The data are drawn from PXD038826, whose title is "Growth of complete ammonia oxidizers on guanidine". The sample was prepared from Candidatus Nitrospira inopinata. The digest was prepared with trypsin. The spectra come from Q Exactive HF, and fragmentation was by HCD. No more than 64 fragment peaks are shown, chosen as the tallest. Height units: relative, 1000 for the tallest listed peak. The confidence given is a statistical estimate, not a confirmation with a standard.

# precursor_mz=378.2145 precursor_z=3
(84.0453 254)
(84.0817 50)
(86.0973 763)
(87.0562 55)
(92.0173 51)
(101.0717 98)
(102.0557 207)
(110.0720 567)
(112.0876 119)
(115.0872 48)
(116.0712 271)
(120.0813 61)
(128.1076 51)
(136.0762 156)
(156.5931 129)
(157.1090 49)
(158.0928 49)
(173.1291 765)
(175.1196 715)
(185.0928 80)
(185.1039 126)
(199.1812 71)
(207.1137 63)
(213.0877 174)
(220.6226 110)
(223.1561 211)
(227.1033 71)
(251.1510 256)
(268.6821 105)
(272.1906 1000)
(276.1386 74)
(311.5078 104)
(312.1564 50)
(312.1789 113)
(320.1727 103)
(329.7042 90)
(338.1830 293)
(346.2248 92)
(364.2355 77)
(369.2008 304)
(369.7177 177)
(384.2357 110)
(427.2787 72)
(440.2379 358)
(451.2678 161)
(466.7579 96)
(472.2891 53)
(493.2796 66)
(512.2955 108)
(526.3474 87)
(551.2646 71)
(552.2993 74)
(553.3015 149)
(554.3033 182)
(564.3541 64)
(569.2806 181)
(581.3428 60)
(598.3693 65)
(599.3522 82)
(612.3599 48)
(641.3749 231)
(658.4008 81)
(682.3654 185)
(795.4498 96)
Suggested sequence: SIHLLEAGHR
Reliability: 0.99
Chemical formula: C49H81N17O14
Calculated mass: 1131.6149 Da
Matched intensity: 61%
Observed mass: 1131.622 Da
Order not shown by the fragments: S1-I2
Peaks accounted for: 175.12 y1, 312.18 y2, 156.59 y2^2, 369.20 y3, 185.10 y3^2, 440.24 y4, 220.62 y4^2, 569.28 y5, 682.37 y6, 795.45 y7, 466.76 y8^2, 311.51 y8^3, 338.18 b3, 451.27 b4, 564.35 b5, 157.11 y1-H2O, 158.09 y1-NH3, 551.26 y5-H2O, 276.14 y5-H2O^2, 320.17 b3-H2O, 173.13 a2, 223.16 int(IH-CO), 251.15 int(IH), 364.24 int(IHL), 493.28 int(HLLE), 84.05 imm E-H2O, 86.10 imm L/I, 102.06 imm E, 110.07 imm H, 112.09 imm R-NH3